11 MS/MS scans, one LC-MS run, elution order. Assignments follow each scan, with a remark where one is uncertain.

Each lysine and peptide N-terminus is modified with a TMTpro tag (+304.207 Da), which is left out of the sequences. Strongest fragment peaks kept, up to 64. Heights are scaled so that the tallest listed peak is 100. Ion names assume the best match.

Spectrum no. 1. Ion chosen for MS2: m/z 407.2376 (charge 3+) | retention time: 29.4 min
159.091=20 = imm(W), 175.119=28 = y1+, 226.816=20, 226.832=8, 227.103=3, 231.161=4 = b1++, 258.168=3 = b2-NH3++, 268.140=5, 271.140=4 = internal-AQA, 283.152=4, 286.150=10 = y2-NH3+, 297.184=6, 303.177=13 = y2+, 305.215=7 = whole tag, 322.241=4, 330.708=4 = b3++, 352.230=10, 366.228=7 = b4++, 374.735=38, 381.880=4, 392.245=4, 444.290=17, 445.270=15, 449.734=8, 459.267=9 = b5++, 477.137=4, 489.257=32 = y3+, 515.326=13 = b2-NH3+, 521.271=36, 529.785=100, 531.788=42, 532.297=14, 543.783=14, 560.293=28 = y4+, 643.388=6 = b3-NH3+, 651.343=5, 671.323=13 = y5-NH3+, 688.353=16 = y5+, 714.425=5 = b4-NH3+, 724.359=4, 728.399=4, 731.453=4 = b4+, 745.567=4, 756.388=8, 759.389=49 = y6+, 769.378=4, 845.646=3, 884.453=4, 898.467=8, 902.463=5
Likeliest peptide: RAQAWQR
Conf.: secure
Precursor error: +0.3 ppm
Bond coverage: 6 of 6
Stretches of unproven order: none

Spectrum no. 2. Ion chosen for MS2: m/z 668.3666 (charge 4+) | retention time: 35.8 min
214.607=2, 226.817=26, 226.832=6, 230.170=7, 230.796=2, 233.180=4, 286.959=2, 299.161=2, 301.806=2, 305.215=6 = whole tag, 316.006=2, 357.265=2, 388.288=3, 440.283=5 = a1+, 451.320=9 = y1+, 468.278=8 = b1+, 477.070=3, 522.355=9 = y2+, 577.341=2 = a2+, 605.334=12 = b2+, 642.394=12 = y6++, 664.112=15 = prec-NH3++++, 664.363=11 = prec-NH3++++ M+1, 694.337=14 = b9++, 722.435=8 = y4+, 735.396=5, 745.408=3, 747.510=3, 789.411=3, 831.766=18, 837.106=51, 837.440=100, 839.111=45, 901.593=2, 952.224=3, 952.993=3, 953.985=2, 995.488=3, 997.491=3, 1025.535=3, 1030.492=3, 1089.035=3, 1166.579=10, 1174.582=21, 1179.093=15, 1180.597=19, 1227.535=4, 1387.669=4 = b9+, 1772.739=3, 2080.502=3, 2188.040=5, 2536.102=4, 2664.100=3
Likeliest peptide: YHPDRNQGDKEAEAK
Conf.: probable
Precursor error: +1.1 ppm
Bond coverage: 6 of 14
Stretches of unproven order: P3-D9, K10-E11, A12-E13

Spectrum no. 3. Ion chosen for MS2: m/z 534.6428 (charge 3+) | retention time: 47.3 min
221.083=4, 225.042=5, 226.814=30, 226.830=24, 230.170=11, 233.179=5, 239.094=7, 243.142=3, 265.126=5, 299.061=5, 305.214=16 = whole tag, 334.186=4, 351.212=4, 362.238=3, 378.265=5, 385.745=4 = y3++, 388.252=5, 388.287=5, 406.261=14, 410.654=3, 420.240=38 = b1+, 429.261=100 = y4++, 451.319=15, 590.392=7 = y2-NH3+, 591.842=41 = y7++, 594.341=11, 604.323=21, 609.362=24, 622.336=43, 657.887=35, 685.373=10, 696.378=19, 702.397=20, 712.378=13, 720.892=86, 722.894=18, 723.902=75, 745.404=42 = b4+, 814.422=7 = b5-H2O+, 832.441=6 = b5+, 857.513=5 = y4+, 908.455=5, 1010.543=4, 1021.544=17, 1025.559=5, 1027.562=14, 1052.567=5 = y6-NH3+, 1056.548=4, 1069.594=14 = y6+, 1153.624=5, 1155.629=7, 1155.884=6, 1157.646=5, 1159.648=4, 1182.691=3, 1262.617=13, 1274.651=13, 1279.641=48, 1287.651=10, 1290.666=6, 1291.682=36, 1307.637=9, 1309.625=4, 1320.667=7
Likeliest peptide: DLPDSYKR
Conf.: probable
Precursor error: -0.3 ppm
Bond coverage: 4 of 7
Stretches of unproven order: P3-D4, Y6-R8

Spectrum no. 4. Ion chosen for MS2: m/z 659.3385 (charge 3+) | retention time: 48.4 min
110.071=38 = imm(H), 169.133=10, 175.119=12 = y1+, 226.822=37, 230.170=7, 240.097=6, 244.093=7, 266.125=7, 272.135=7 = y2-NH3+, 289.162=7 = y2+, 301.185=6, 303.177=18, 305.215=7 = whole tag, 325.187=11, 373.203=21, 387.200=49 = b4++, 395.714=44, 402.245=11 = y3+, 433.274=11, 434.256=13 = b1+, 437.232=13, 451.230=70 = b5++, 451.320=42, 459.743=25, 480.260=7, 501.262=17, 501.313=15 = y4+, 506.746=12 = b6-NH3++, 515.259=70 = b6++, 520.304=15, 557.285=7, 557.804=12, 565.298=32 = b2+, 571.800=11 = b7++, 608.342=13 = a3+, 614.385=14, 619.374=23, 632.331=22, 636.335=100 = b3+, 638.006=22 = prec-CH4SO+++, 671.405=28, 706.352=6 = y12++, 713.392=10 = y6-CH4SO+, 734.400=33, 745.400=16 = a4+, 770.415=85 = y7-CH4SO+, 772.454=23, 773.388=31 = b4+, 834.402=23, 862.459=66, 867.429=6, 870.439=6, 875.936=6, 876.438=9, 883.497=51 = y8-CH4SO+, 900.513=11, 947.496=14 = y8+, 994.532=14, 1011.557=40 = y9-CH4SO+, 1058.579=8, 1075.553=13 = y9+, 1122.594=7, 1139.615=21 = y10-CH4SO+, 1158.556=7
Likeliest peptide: EMAHQQIGM[Oxidation]EVLNR
Conf.: secure
Precursor error: -0.2 ppm
Bond coverage: 11 of 13
Stretches of unproven order: G8-E10

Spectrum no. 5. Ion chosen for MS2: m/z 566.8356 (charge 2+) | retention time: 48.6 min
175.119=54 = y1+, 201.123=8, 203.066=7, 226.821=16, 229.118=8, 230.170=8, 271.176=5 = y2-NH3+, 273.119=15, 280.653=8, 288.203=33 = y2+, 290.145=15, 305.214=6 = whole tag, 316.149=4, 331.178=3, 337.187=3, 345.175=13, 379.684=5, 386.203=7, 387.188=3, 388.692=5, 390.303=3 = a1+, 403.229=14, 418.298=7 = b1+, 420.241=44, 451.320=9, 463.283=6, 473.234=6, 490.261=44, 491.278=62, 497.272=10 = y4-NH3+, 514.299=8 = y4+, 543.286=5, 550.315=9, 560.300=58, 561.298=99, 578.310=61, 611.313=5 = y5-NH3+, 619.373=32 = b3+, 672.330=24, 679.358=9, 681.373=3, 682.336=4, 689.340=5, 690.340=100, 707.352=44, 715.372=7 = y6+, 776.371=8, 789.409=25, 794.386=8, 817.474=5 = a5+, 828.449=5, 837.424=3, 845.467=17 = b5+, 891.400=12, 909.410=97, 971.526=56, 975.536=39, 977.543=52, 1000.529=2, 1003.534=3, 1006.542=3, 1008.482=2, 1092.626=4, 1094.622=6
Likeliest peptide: LSNPELR
Conf.: favoured
Likely interfering peptide: DASESDVEASLDR, 3+, precursor 566.61. Ions: y2+ 290.15 | y3+ 403.23 | y4+ 490.26 | b2+ 491.28 | y5+ 561.30 | b3+ 578.31 | y6+ 690.34 | b4+ 707.35 | y7+ 789.41 | b5+ 794.39 | b6+ 909.41 | b7+ 1008.48

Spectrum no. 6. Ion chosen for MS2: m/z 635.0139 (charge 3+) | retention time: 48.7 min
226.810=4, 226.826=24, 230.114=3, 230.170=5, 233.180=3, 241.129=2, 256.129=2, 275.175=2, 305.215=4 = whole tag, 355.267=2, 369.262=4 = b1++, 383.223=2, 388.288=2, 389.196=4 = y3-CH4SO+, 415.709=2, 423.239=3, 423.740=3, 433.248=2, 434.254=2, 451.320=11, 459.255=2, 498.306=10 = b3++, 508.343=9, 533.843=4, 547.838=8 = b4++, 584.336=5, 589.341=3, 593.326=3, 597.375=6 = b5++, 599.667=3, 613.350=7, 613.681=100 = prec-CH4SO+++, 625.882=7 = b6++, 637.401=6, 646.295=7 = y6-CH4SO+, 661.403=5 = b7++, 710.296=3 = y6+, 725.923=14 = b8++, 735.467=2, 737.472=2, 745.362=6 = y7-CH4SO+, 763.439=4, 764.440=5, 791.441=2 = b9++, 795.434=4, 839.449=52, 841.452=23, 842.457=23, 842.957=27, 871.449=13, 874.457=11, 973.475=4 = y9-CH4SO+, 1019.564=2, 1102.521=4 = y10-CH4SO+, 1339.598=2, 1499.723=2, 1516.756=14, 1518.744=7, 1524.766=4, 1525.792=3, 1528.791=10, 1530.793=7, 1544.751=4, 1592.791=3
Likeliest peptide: KEEVVGAEMM[Oxidation]R
Conf.: favoured
Close rivals: KEEVVGAEM[Oxidation]MR (outside chance)

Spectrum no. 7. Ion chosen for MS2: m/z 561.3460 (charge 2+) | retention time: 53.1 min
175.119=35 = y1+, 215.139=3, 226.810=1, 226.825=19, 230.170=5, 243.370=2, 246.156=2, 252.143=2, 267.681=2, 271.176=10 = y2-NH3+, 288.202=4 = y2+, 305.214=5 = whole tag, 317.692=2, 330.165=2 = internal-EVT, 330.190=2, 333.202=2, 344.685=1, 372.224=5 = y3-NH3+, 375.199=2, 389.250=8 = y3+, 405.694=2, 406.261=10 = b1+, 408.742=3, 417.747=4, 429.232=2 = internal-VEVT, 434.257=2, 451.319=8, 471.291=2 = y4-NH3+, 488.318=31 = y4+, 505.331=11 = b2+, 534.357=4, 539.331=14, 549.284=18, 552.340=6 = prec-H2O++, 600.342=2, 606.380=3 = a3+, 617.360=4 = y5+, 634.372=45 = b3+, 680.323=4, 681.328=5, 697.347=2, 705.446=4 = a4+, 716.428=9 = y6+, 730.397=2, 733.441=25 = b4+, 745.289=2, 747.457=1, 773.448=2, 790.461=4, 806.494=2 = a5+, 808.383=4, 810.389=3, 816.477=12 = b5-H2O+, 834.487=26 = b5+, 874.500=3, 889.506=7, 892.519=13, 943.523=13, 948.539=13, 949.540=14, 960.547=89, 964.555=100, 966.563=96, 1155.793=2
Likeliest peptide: TVEVTLR
Conf.: secure
Precursor error: -0.2 ppm
Bond coverage: 6 of 6
Stretches of unproven order: none

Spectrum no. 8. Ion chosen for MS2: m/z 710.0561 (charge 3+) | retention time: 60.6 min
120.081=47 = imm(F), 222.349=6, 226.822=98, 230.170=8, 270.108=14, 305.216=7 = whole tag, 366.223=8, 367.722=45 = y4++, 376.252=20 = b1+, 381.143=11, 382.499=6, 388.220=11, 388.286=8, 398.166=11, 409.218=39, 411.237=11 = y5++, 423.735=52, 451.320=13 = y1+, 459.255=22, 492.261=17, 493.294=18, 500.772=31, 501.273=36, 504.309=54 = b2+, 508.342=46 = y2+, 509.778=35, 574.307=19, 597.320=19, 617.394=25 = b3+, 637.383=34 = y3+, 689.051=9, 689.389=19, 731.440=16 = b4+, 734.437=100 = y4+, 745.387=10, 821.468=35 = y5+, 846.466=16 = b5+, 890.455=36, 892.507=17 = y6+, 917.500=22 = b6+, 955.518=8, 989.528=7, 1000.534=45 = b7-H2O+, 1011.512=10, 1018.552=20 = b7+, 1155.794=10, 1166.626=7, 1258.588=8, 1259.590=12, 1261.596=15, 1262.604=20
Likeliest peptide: AQLNDATFAASPEGK
Conf.: secure
Precursor error: +0.3 ppm
Bond coverage: 13 of 14
Stretches of unproven order: F8-A9

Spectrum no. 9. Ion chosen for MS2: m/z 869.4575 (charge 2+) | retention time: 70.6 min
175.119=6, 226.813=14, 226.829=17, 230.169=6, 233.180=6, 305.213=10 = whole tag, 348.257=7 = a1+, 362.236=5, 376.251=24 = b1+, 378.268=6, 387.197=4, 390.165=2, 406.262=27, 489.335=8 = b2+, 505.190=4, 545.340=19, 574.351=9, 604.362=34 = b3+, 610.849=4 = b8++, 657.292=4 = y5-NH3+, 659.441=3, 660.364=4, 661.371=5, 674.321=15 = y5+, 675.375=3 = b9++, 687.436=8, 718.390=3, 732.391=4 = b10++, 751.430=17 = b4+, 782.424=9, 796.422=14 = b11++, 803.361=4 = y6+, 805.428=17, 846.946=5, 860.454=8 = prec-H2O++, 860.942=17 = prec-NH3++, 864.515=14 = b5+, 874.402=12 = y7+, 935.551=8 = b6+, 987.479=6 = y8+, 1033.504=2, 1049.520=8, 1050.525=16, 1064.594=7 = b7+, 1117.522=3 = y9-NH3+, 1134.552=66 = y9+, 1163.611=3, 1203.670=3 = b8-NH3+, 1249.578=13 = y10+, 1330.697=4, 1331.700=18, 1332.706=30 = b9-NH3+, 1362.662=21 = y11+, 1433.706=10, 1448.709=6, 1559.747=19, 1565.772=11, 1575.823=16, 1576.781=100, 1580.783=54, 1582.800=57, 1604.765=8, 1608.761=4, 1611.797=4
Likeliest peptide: ALDFIAERENQQ
Conf.: secure
Precursor error: -0.8 ppm
Bond coverage: 11 of 11
Stretches of unproven order: none

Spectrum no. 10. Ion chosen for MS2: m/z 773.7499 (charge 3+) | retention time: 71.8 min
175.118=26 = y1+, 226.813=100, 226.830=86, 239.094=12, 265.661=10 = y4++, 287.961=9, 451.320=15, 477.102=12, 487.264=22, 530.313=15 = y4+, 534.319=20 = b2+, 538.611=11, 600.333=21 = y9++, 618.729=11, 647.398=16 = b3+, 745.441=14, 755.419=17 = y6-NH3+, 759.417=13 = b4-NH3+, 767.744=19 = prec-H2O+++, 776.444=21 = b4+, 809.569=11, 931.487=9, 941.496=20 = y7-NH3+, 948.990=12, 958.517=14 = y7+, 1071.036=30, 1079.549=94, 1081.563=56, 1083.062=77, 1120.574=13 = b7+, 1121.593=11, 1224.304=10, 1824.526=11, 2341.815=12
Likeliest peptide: TQLENTEIQWLEAQRR
Conf.: probable
Precursor error: -1.1 ppm
Bond coverage: 7 of 15
Stretches of unproven order: T1-Q2, N5-E7, I8-Q9, W10-E12, A13-R15

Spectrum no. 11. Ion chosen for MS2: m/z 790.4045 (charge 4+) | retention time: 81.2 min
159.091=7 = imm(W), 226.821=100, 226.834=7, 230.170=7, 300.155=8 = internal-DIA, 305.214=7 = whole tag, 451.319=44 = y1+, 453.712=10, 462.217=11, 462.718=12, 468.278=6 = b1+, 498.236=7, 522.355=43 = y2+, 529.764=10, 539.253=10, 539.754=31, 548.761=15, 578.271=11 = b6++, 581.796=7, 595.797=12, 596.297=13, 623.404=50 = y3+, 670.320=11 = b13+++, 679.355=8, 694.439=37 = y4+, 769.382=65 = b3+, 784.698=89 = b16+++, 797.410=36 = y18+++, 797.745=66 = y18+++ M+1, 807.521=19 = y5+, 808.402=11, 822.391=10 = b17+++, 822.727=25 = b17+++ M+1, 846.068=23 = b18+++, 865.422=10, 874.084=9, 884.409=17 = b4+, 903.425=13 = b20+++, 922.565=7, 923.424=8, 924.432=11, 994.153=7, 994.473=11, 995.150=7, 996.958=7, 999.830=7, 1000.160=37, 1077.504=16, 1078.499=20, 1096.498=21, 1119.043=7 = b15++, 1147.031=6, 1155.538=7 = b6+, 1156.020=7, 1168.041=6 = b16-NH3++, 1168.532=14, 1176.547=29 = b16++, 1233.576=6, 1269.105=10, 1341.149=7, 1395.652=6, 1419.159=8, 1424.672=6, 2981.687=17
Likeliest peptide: YWDDRDTPRPESWVEDIATAK
Conf.: secure
Precursor error: -2.4 ppm
Bond coverage: 11 of 20
Stretches of unproven order: W2-D3, R5-D6, T7-W13, V14-E15

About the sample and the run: The digest was prepared with trypsin. Spectrometer: Orbitrap Fusion Lumos.